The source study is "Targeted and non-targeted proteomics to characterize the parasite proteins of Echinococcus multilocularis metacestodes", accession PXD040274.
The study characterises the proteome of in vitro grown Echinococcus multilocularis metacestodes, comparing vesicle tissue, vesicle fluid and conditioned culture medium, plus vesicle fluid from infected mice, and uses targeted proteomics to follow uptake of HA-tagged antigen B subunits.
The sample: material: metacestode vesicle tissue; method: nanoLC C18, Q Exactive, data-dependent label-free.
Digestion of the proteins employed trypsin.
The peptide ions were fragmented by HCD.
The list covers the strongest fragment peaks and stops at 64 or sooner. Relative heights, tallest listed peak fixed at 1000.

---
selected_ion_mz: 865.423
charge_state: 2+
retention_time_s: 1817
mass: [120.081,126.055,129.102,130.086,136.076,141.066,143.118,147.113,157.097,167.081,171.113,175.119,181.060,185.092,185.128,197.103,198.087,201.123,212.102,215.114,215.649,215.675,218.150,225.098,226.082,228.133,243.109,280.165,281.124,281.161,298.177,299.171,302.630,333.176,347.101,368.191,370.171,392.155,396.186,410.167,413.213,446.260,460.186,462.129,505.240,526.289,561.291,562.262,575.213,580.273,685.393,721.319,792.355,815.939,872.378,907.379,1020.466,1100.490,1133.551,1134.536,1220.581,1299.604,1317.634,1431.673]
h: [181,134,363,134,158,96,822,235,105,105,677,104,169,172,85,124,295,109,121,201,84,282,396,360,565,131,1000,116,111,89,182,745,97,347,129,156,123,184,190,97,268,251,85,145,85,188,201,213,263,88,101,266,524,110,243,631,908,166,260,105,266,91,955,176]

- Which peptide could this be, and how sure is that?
  AVQNPSILDAC[Carbamidomethyl]DIDAK
Conf.: 0.99

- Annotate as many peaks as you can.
  147.113 is y1; 218.150 is y2; 333.176 is y3; 446.260 is y4; 561.291 is y5; 721.319 is y6; 792.355 is y7; 907.379 is y8; 1020.466 is y9; 1133.551 is y10; 1220.581 is y11; 1317.634 is y12; 1431.673 is y13; 171.113 is b2; 299.171 is b3; 413.213 is b4; 129.102 is y1-H2O; 130.086 is y1-NH3; 201.123 is y2-NH3; 281.161 is b3-H2O; 396.186 is b4-NH3; 580.273 is b6-NH3; 143.118 is a2; 157.097 is PS-CO internal; 167.081 is PS-H2O internal; 185.092 is PS internal; 212.102 is NP internal; 215.114 is QN-CO internal; 228.133 is VQ internal; 243.109 is QN internal; 280.165 is PSI-H2O internal; 298.177 is PSI internal; 347.101 is DAC[Carbamidomethyl] internal; 460.186 is LDAC[Carbamidomethyl] internal; 462.129 is DAC[Carbamidomethyl]D internal; 526.289 is PSILD internal

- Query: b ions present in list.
  b2, b3 and b4.

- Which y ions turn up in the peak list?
  y1, y2, y3, y4, y5, y6, y7, y8, y9, y10, y11, y12 and y13.

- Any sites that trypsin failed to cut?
  There are none.

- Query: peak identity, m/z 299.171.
  m/z 299.171, ion b3, the first 3 residues (AVQ), charge 1+.